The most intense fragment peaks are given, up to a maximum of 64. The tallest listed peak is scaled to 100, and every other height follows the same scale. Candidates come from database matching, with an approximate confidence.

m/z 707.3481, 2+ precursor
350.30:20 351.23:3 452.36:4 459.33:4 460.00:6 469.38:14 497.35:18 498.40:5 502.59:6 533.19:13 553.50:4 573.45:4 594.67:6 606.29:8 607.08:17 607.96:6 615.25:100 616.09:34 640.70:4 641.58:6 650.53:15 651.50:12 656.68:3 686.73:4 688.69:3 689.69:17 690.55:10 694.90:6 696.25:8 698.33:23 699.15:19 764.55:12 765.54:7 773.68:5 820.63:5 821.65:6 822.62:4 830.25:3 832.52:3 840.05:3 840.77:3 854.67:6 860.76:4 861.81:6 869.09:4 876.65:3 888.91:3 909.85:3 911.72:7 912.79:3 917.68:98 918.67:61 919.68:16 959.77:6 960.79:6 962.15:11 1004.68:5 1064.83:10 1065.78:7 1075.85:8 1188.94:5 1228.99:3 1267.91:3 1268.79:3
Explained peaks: 650.53 is y5, 820.63 is y7, 917.68 is y8, 1064.83 is y9, 533.19 is y9(2+), 350.30 is b3, 497.35 is b4, 764.55 is b7, 821.65 is b8, 469.38 is a4, 698.33 is p-H2O(2+), 351.23 is b3 M+1, 498.40 is b4 M+1, 765.54 is b7 M+1, 822.62 is b8 M+1, 918.67 is y8 M+1, 1065.78 is y9 M+1
Suggested sequence: SDFFPGLGWM[+15.9949]LK
How sure: secure, 99%
Calculated mass: 1412.6799 Da
Precursor error: +1.3 ppm
Intensity explained: 44%
Bond coverage: 5 of 11
Source protein: Alpha-1,3-mannosyl-glycoprotein 2-beta-N-acetylglucosaminyltransferase (GntI, D8S8W9)
Species: Selaginella moellendorffii
Observed mass: 1412.682 Da
Stretches of unproven order: S1-F3, G6-L7, W9-K12

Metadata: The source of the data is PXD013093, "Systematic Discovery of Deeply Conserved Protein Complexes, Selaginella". This one is from Selaginella moellendorffii. The sample: run type: fraction series; material: green tissue; extract: native protein extract, size exclusion chromatography; fraction: SEC fraction 05. Enzyme: trypsin. Tandem mass spectra were obtained on Orbitrap Fusion Lumos. Fragment m/z values are accurate only to about 0.5.